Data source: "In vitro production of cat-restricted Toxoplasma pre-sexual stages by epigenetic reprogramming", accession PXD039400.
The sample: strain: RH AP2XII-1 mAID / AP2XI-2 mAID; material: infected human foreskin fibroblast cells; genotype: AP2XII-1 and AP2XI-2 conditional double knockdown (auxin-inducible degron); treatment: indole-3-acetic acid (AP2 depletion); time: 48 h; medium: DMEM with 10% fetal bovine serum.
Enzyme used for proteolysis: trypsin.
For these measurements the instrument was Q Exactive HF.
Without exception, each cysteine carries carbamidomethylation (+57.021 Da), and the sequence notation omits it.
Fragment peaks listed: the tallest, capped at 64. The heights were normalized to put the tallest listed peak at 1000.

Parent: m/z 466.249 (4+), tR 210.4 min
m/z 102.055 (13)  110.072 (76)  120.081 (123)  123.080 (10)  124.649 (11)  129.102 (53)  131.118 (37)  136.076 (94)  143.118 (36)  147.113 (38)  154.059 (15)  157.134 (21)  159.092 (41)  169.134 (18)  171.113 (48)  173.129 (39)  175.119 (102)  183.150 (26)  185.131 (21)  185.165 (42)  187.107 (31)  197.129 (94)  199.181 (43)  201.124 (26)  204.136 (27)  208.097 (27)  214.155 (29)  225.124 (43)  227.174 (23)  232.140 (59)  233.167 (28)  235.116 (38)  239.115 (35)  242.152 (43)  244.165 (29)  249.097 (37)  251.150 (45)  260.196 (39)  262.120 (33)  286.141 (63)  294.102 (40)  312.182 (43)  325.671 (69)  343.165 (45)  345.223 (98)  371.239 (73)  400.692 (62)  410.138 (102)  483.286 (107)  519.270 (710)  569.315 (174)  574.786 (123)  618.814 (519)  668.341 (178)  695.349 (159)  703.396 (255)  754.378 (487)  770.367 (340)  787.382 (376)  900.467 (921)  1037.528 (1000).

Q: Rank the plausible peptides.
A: LQLGDVAQHLW(diox)SHLGR (prob. 90%)

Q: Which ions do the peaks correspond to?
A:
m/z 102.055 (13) [?]  110.072 (76) [imm H]  120.081 (123) [?]  123.080 (10) [?]  124.649 (11) [?]  129.102 (53) [?]  131.118 (37) [?]  136.076 (94) [?]  143.118 (36) [int(LG-CO)]  147.113 (38) [?]  154.059 (15) [?]  157.134 (21) [?]  159.092 (41) [imm W]  169.134 (18) [?]  171.113 (48) [int(LG)]  173.129 (39) [?]  175.119 (102) [y1]  183.150 (26) [?]  185.131 (21) [?]  185.165 (42) [?]  187.107 (31) [?]  197.129 (94) [?]  199.181 (43) [?]  201.124 (26) [?]  204.136 (27) [?]  208.097 (27) [?]  214.155 (29) [a2]  225.124 (43) [b2-NH3]  227.174 (23) [?]  232.140 (59) [y2]  233.167 (28) [?]  235.116 (38) [?]  239.115 (35) [?]  242.152 (43) [b2]  244.165 (29) [?]  249.097 (37) [?]  251.150 (45) [int(HL)]  260.196 (39) [?]  262.120 (33) [?]  286.141 (63) [int(LGD)]  294.102 (40) [?]  312.182 (43) [?]  325.671 (69) [?]  343.165 (45) [?]  345.223 (98) [y3]  371.239 (73) [?]  400.692 (62) [?]  410.138 (102) [?]  483.286 (107) [?]  519.270 (710) [y8++]  569.315 (174) [y5]  574.786 (123) [y9-NH3++]  618.814 (519) [y10++]  668.341 (178) [y11++]  695.349 (159) [?]  703.396 (255) [?]  754.378 (487) [y13++]  770.367 (340) [y6-NH3]  787.382 (376) [y6]  900.467 (921) [y7]  1037.528 (1000) [y8].

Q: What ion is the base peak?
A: You are looking at y8 at m/z 1037.528, which corresponds to the last 8 residues (HLWSHLGR), charge 1+.

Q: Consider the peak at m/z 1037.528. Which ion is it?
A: mz=1037.528; ion=y8; description=the last 8 residues (HLWSHLGR), charge 1+

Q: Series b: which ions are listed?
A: b2.

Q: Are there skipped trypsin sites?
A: Missed cleavages: none.